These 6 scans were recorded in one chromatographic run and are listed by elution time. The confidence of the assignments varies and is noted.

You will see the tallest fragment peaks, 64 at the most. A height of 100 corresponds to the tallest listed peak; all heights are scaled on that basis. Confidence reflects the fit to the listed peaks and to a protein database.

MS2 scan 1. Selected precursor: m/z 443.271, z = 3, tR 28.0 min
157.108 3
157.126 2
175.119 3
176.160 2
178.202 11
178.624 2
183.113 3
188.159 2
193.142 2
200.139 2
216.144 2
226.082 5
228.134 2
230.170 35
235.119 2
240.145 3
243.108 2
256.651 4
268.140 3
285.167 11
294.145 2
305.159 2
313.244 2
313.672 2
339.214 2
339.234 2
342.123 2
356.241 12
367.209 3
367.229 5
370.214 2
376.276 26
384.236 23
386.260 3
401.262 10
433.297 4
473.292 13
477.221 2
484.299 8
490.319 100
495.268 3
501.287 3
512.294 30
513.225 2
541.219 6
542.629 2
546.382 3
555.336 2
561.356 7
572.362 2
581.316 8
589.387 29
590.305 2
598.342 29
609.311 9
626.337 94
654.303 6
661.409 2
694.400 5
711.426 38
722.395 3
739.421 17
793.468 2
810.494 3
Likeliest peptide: RQVQNLVNK[TMT6plex]
Probability correct: 99%
Molecular formula: C54[13C]4H103N18[15N]O16
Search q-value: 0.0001
Precursor neutral mass: 1326.791 Da
Peaks accounted for: {"200.14": "int. QV-CO", "228.13": "int. QV", "230.17": "intact tag", "243.11": "int. QN", "256.65": "b4++", "268.14": "b2-NH3+", "285.17": "b2+", "305.16": "b5-NH3++", "313.67": "b5++", "356.24": "a3+", "367.21": "b3-NH3+", "370.21": "b6++", "376.28": "y1+", "384.24": "b3+", "473.29": "y2-NH3+", "484.30": "a4+", "490.32": "y2+", "495.27": "b4-NH3+", "512.29": "b4+", "572.36": "y3-NH3+", "589.39": "y3+", "598.34": "a5+", "609.31": "b5-NH3+", "626.34": "b5+", "711.43": "a6+", "722.40": "b6-NH3+", "739.42": "b6+"}

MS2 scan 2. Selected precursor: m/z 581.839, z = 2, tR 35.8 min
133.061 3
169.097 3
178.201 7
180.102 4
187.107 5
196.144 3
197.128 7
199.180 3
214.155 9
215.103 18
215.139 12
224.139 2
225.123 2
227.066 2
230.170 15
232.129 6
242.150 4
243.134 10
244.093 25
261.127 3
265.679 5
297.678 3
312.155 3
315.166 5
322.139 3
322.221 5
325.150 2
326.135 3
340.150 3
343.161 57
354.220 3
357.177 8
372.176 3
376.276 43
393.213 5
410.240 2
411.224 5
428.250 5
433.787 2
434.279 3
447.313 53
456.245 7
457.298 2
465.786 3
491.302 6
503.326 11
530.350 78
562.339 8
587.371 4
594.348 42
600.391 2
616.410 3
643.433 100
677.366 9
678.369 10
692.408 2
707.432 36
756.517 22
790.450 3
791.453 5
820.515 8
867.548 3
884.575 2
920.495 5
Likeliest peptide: no reliable match
Precursor neutral mass: 1161.663 Da

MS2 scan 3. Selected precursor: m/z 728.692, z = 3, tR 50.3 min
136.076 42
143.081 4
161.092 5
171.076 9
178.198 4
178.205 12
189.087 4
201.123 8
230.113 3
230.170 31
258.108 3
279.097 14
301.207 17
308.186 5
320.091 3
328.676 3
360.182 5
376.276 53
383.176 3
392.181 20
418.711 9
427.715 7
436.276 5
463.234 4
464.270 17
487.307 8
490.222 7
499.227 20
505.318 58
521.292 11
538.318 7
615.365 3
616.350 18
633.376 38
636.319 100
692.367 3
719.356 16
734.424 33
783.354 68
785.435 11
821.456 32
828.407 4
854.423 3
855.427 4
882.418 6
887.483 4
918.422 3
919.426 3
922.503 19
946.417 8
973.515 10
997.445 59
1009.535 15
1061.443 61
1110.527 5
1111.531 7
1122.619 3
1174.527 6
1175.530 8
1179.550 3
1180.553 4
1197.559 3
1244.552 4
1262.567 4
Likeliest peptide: [TMT6plex]-AYGDM[Oxidation]YDLSTSTQEK[TMT6plex] isolated at M+1
Probability correct: 99%
Molecular formula: C88[13C]8H149N19[15N]2O34S
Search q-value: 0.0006
Precursor neutral mass: 2183.054 Da (M+1 peak)
Peaks accounted for: {"136.08": "imm Y", "161.09": "int. ST-CO", "171.08": "int. ST-H2O", "189.09": "int. ST", "201.12": "int. LS", "230.11": "int. TQ", "230.17": "intact tag", "258.11": "int. QE", "279.10": "int. YD", "301.21": "b1+", "308.19": "y3-H2O++", "320.09": "int. GDM[Oxidation]", "376.28": "y1+", "392.18": "int. YDL", "436.28": "a2+", "464.27": "b2+", "487.31": "y2-H2O+", "505.32": "y2+", "521.29": "b3+", "615.37": "y3-H2O+", "616.35": "y3-NH3+", "633.38": "y3+", "636.32": "b4+", "719.36": "b5-CH4SO+", "734.42": "y4+", "783.35": "b5+", "821.46": "y5+", "882.42": "b6-CH4SO+", "918.42": "a6+", "919.43": "a6+ M+1", "922.50": "y6+", "946.42": "b6+", "997.45": "b7-CH4SO+", "1009.54": "y7+", "1061.44": "b7+", "1110.53": "b8-CH4SO+", "1111.53": "b8-CH4SO+ M+1", "1122.62": "y8+", "1174.53": "b8+", "1175.53": "b8+ M+1", "1197.56": "b9-CH4SO+"}

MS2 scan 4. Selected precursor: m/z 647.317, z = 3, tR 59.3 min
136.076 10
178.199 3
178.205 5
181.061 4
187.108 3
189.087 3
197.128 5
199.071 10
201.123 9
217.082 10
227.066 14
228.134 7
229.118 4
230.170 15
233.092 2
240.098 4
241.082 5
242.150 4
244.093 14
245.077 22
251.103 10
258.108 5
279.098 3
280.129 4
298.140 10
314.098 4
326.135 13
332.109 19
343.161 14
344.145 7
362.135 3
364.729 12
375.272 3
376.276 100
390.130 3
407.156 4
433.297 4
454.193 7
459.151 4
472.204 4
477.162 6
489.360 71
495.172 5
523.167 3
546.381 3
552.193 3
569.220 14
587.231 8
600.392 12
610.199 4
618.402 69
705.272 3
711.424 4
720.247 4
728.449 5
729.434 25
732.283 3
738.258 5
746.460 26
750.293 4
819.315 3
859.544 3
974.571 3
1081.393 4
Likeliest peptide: EDVQDYSEDLQEIK[TMT6plex]
Probability correct: 99%
Molecular formula: C80[13C]4H131N18[15N]O33
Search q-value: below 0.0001
Precursor neutral mass: 1938.929 Da
Peaks accounted for: {"136.08": "imm Y", "201.12": "int. DL-CO", "217.08": "a2+", "227.07": "b2-H2O+", "228.13": "int. VQ", "229.12": "int. DL", "230.17": "intact tag", "233.09": "int. YS-H2O", "240.10": "int. QE-H2O", "242.15": "int. LQ", "244.09": "int. QD", "245.08": "b2+", "251.10": "int. YS", "258.11": "int. QE", "279.10": "int. DY", "314.10": "int. SED-H2O", "326.14": "b3-H2O+", "332.11": "int. SED", "343.16": "int. DVQ", "344.15": "b3+", "364.73": "y4-H2O++", "376.28": "y1+", "407.16": "int. QDY", "454.19": "b4-H2O+", "472.20": "b4+", "489.36": "y2+", "495.17": "int. DYSE", "569.22": "b5-H2O+", "587.23": "b5+", "600.39": "y3-H2O+", "618.40": "y3+", "728.45": "y4-H2O+", "729.43": "y4-NH3+", "732.28": "b6-H2O+", "746.46": "y4+", "750.29": "b6+", "819.32": "b7-H2O+", "859.54": "y5+", "974.57": "y6+", "1081.39": "b9+"}

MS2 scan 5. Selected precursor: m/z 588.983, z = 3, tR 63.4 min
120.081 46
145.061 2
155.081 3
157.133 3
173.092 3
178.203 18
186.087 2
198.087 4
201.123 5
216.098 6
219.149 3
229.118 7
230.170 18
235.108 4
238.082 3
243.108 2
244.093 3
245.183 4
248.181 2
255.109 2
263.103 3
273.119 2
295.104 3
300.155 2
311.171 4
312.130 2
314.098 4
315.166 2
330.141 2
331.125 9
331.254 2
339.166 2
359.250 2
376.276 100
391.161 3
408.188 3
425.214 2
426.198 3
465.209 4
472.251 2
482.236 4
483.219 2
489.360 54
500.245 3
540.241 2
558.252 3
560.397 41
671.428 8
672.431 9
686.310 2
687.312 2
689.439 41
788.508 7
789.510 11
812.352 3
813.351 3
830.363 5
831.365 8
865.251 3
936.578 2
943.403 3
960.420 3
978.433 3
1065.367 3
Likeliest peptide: GSQGGLSQDFVEALK[TMT6plex]
Probability correct: 98%
Molecular formula: C74[13C]4H126N19[15N]O26
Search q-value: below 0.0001
Precursor neutral mass: 1763.927 Da
Peaks accounted for: {"120.08": "imm F", "145.06": "b2+", "186.09": "int. QG", "198.09": "int. SQ-H2O", "201.12": "int. LS", "216.10": "int. SQ", "229.12": "int. VE", "230.17": "intact tag", "235.11": "int. DF-CO", "243.11": "int. QGG", "244.09": "int. QD", "245.18": "y2++", "255.11": "b3-H2O+", "263.10": "int. DF", "273.12": "b3+", "300.16": "int. VEA", "312.13": "b4-H2O+", "315.17": "int. GGLS", "330.14": "b4+", "331.13": "int. SQD", "359.25": "y1-NH3+", "376.28": "y1+", "391.16": "int. QDF", "472.25": "a6+", "482.24": "b6-H2O+", "483.22": "b6-NH3+", "489.36": "y2+", "500.25": "b6+", "560.40": "y3+", "671.43": "y4-H2O+", "689.44": "y4+", "788.51": "y5+", "812.35": "b9-H2O+", "830.36": "b9+"}

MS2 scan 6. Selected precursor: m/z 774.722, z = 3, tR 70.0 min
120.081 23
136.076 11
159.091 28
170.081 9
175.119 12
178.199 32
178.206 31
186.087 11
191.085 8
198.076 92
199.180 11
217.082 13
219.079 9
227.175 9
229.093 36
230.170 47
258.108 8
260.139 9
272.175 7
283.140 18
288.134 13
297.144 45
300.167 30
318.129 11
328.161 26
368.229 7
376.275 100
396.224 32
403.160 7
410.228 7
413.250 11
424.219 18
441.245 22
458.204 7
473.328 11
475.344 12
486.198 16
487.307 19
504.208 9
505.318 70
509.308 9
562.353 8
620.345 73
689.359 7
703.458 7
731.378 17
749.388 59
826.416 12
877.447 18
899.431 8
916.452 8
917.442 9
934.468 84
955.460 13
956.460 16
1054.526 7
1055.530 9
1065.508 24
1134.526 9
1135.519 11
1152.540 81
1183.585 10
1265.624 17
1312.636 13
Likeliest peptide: GGNVLITDTWISMGQEDEK[TMT6plex]
Probability correct: 99%
Molecular formula: C97[13C]4H161N24[15N]O35S
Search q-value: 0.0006
Precursor neutral mass: 2321.144 Da
Peaks accounted for: {"159.09": "imm W", "186.09": "int. GQ", "191.09": "int. SM-CO", "199.18": "int. LI-CO", "217.08": "int. TD", "219.08": "int. SM", "227.18": "int. LI", "229.09": "b3+", "230.17": "intact tag", "258.11": "int. QE", "260.14": "int. TW-CO", "288.13": "int. TW", "300.17": "a4+", "318.13": "int. TDT", "328.16": "b4+", "376.28": "y1+", "403.16": "int. DTW", "413.25": "a5+", "424.22": "b5-NH3+", "441.25": "b5+", "487.31": "y2-H2O+", "504.21": "int. TDTW", "505.32": "y2+", "620.35": "y3+", "731.38": "y4-H2O+", "749.39": "y4+", "877.45": "y5+", "916.45": "y6-H2O+", "917.44": "y6-NH3+", "934.47": "y6+", "1065.51": "y7+", "1134.53": "y8-H2O+", "1135.52": "y8-NH3+", "1152.54": "y8+", "1265.62": "y9+"}

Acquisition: In terms of species, the sample is from Mus musculus. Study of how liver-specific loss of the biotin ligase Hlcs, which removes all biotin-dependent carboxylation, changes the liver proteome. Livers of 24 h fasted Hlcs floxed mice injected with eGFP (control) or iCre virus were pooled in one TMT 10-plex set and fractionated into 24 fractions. Sample conditions: run type: fraction series; material: liver; genotype: Hlcs floxed; time: 24 h fasted; tmt mix: eGFP-injected control and iCre-injected Hlcs liver knockout; fraction: 17. The proteins were cleaved with trypsin. The spectra come from Orbitrap Fusion Lumos, and fragmentation was by HCD.